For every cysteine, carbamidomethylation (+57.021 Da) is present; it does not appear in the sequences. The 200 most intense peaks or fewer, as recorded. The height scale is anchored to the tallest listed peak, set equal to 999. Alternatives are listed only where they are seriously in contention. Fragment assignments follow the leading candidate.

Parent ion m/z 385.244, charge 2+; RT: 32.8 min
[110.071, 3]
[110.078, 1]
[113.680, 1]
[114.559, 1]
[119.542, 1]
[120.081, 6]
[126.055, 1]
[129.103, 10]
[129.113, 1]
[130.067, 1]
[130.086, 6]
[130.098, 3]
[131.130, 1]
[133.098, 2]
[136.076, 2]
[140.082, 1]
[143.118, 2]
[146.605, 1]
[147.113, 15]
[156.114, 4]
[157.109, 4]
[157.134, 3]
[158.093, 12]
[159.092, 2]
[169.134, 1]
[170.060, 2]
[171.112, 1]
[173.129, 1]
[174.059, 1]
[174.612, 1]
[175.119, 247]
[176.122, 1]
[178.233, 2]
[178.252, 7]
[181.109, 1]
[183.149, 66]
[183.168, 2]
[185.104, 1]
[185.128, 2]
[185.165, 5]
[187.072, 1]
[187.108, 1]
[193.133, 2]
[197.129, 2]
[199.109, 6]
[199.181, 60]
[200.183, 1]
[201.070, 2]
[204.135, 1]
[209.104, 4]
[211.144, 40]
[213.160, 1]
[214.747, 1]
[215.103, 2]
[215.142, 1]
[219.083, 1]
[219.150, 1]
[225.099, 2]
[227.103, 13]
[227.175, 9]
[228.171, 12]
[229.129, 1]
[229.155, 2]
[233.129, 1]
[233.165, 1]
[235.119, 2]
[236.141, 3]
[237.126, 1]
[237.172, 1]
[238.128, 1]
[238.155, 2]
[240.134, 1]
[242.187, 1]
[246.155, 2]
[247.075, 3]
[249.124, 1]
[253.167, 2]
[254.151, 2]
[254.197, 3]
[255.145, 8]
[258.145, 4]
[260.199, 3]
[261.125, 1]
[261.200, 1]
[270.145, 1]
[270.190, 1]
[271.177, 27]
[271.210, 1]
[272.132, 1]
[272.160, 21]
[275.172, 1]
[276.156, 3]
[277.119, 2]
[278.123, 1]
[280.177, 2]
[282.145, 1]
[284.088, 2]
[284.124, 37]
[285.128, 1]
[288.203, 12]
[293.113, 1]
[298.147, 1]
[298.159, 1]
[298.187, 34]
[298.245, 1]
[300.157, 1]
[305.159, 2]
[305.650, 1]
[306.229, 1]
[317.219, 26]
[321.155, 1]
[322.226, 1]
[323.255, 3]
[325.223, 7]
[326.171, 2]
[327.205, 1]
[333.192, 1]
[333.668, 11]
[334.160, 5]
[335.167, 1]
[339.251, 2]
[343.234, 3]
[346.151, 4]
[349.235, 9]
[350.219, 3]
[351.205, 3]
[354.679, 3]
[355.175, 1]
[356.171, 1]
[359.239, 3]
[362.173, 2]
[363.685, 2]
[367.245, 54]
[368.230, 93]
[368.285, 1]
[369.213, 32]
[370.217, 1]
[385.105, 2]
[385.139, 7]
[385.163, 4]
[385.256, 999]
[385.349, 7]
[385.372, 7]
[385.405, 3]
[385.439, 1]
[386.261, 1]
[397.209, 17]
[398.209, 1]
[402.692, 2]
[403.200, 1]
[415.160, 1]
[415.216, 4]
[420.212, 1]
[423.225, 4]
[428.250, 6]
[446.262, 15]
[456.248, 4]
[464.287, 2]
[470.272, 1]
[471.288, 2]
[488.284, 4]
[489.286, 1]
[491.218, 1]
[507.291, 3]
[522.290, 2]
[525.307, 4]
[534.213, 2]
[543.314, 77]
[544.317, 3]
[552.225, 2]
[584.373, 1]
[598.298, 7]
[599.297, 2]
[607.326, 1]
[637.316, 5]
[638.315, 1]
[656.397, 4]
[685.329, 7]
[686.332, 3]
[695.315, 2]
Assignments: 147.113: y1 | 260.199: y2 | 317.219: y3 | 446.262: y4 | 543.314: y5 | 272.160: y5^2 | 656.397: y6 | 227.175: b2 | 129.103: y1-H2O | 130.086: y1-NH3 | 242.187: y2-H2O | 428.250: y4-H2O | 525.307: y5-H2O | 199.181: a2 | 282.145: internal EGI-H2O | 284.124: internal PEG | 300.157: internal EGI | 397.209: internal LPEG | 200.183: a2 13C | 261.200: y2 13C | 285.128: internal PEG 13C | 398.209: internal LPEG 13C | 544.317: y5 13C
Ranking:
#1 LLPEGIK (confidence 50%)
#2 IIPEGIK (confidence 50%)
These differ only by I and L, which have the same mass.
Observed mass: 768.473 Da

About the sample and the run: Taxon: Moorella thermoacetica ATCC 39073. The sample: strain: ATCC 39073. Cleaved with trypsin. Instrument = Orbitrap Fusion Lumos; fragmentation = HCD.